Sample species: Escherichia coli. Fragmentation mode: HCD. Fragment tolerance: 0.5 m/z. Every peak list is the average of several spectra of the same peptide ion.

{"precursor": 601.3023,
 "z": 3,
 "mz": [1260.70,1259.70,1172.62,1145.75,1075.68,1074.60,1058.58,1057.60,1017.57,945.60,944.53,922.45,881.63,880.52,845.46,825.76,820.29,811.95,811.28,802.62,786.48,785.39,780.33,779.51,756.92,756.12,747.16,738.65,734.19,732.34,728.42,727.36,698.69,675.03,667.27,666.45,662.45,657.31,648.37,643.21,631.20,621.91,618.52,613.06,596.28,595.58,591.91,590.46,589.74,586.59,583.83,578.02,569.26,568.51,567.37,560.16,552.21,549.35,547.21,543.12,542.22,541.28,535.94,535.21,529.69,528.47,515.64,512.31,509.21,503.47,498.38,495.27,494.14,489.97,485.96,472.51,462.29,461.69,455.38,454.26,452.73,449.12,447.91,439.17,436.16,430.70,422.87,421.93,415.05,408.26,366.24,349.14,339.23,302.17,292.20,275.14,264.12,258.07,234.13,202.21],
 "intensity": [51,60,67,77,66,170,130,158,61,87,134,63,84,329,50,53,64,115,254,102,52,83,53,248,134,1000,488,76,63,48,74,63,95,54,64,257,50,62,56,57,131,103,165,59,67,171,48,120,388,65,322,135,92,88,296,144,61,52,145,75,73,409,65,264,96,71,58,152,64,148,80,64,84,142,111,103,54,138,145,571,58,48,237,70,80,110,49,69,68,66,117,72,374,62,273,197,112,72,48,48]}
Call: YQGGHNAGHTL[Label:13C(6)]VIN[Deamidated]GEK (firm)
Mods: a heavy SILAC label on L11 and deamidation on N14
Elemental formula: C71[13C]6H118N24O26
Theoretical neutral mass: 1800.8850 Da
Intensity explained: 31%
Taxon: Escherichia coli
Stretches of unproven order: Y1-Q2, G4-H5, L11-K17
Explained peaks:
779.51,y7
880.52,y8
1017.57,y9
1074.60,y10
1145.75,y11
1259.70,y12
727.36,y14²⁺
756.12,y15²⁺
292.20,b2
349.14,b3
657.31,b6
728.42,b7
785.39,b8
922.45,b9
461.69,b9²⁺
512.31,b10²⁺
1057.60,y10-NH3
275.14,b2-NH3
264.12,a2
595.58,p-H2O³⁺
780.33,y7 M+1
786.48,b8 M+1
881.63,y8 M+1
1058.58,y10-NH3 M+1
1075.68,y10 M+1
1260.70,y12 M+1